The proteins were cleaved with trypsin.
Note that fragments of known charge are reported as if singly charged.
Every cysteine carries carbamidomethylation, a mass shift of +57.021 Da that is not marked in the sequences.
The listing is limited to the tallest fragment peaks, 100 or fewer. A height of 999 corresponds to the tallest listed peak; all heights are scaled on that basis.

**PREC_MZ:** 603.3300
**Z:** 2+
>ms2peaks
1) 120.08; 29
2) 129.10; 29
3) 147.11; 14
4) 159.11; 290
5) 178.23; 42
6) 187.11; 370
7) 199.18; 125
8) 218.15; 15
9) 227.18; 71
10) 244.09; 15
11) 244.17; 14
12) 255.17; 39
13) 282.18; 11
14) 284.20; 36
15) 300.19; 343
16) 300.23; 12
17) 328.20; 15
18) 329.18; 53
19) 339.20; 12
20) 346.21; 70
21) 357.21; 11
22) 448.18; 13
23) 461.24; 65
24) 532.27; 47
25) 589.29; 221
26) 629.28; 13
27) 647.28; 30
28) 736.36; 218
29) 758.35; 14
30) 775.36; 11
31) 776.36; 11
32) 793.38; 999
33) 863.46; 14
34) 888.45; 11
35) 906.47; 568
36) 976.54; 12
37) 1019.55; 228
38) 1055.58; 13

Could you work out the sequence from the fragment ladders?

The precursor ion at m/z 603.3300 carries charge 2+, so its neutral mass is 1204.645 Da.

The y series is read from the C-terminus and starts from water plus a proton (19.018):
y1 147.11: +128.09 = K
y2 218.15: +71.04 = A
y3 346.21: +128.06 = Q
y4 461.24: +115.03 = D
y5 532.27: +71.03 = A
y6 589.29: +57.02 = G
y7 736.36: +147.07 = F
y8 793.38: +57.02 = G
y9 906.47: +113.09 = L/I
y10 1019.55: +113.08 = L/I
From the last y ion to the whole peptide (MH+): 186.10 = possibly S + V (order not shown)

b ladder (N-terminus first), start = proton (1.007):
b2 187.11: +186.10 = possibly S + V (order not shown)
b3 300.19: +113.08 = L/I

Combined: (186.10 Da)LLGFGADQAK. These steps give only the mass of each gap. L is written for L/I.

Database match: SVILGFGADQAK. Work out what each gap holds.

- SV: calculated 186.100, observed 186.10
Total: 1204.645 Da calculated, 1204.645 Da from the precursor.

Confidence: 0.99
Interpreted peaks:
120.08	imm(F)
129.10	y1-H2O
147.11	y1
159.11	a2
187.11	b2
199.18	IL-CO internal
218.15	y2
227.18	IL internal
244.09	DQ internal
282.18	b3-H2O
284.20	ILG internal
300.19	b3
328.20	y3-H2O
329.18	y3-NH3
346.21	y3
461.24	y4
532.27	y5
589.29	y6
736.36	y7
776.36	y8-NH3
793.38	y8
888.45	y9-H2O
906.47	y9
1019.55	y10